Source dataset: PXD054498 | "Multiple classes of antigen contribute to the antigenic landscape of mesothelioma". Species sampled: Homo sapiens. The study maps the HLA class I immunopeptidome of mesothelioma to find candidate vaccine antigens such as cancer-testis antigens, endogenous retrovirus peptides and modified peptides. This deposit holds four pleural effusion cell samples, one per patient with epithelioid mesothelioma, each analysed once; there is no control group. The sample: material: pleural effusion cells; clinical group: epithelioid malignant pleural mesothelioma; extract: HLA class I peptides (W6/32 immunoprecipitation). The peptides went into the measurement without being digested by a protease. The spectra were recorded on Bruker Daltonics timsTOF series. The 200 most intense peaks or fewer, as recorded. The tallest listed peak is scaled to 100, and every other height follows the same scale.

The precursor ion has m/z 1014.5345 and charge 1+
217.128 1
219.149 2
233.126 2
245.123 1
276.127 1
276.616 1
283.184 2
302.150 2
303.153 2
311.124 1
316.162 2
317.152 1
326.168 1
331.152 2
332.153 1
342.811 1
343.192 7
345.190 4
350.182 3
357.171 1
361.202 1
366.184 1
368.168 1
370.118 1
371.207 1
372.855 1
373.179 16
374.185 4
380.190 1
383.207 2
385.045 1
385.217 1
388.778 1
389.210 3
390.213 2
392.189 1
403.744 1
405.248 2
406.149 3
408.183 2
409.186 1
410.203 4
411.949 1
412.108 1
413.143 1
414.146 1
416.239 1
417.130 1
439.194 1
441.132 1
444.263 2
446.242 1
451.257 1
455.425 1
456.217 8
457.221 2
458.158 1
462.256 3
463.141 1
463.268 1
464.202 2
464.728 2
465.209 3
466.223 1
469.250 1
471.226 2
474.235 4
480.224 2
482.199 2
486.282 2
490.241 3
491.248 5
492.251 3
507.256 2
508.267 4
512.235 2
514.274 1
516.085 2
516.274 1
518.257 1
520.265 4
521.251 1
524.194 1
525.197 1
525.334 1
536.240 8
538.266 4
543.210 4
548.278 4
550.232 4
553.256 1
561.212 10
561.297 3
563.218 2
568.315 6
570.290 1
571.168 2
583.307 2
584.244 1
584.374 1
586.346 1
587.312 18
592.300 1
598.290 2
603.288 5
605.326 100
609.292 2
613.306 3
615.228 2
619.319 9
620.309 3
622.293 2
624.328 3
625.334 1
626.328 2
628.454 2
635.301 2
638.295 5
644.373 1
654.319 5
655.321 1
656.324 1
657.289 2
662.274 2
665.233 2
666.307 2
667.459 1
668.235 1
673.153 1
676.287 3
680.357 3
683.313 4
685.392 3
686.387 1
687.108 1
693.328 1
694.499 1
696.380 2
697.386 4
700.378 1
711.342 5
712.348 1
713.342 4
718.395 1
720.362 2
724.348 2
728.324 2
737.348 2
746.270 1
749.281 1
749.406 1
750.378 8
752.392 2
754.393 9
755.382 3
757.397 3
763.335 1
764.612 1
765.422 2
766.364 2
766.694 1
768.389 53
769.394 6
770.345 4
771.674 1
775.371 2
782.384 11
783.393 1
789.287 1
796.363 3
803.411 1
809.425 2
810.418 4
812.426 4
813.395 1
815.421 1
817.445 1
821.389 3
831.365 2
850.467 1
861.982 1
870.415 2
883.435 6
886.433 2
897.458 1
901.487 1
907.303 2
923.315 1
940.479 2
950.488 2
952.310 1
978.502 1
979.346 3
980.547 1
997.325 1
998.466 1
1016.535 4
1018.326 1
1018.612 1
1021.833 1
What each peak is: y4 361.202 | y5 508.267 | y6 605.326 | y7 768.389 | b3 410.203 | b4 507.256 | b5 654.319 | b6 711.342 | b7 782.384 | b8 883.435 | y4-H2O 343.192 | y6-H2O 587.312 | y7-H2O 750.378 | b6-H2O 693.328 | a2 219.149 | a5 626.328 | a7 754.393 | int. PF-CO 217.128 | int. PF 245.123 | int. FGA 276.127 | int. PFG 302.150 | int. PFGA 373.179 | int. YPF 408.183 | int. YPFG 465.209 | int. PFGAT 474.235 | int. PFGA 13C 374.185 | int. YPF 13C 409.186 | b5 13C 655.321 | b5 13C2 656.324 | b6 13C 712.348 | y7 13C 769.394 | b7 13C 783.393
Plausible peptides:
* FVYPFGATL | highly likely, 90%
Modified residues: none
Molecular formula: C52H71N9O12
Monoisotopic mass: 1013.5222 Da
Error: +4.9 ppm
Matched intensity: 47%
Source protein: Intraflagellar transport protein 52 homolog (IFT52, Q9Y366)
Protein positions: 166-174
Observed mass: 1013.527 Da
Order taken from the database: F1-V2